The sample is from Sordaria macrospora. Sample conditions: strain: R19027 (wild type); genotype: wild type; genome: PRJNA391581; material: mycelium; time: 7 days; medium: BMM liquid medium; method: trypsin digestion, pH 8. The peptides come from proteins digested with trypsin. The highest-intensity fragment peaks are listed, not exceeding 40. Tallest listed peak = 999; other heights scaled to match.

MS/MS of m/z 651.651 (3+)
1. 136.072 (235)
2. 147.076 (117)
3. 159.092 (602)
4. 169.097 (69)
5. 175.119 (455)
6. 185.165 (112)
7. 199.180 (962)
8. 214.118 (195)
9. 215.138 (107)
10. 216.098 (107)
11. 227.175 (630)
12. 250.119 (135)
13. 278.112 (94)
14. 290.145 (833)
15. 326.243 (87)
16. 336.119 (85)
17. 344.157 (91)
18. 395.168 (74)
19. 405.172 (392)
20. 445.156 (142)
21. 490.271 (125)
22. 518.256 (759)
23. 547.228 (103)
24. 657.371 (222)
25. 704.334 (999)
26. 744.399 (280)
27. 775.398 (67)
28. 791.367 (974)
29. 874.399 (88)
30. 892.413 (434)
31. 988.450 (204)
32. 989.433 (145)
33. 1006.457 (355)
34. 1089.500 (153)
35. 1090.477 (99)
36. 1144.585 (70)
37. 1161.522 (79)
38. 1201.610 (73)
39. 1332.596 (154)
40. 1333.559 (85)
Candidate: LIVNYGDATNTSWLDDR
Conf.: 99%
Lower-ranked matches: none
Calculated mass: 1951.9276 Da
Share of listed intensity explained: 83%
Backbone bonds with an ion: 11 of 16
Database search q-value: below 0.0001
Order taken from the database: N4-D7, A8-T9
Assigned peaks: 175.119 (y1 +R), 290.145 (y2 +D), 405.172 (y3 +D), 518.256 (y4 +L), 704.334 (y5 +W), 791.367 (y6 +S), 892.413 (y7 +T), 1006.457 (y8 +N), 227.175 (b2 +LI), 326.243 (b3 +V), 775.398 (b7), 344.157 (y5-NH3++), 874.399 (y7-H2O), 988.450 (y8-H2O), 989.433 (y8-NH3), 1089.500 (y9-H2O), 1090.477 (y9-NH3), 1161.522 (y10-NH3), 1333.559 (y12-NH3), 199.180 (a2), 214.118 (internal-VN), 216.098 (internal-TN), 250.119 (internal-NY-CO), 278.112 (internal-NY), 336.119 (internal-YGD), 159.092 (immonium W)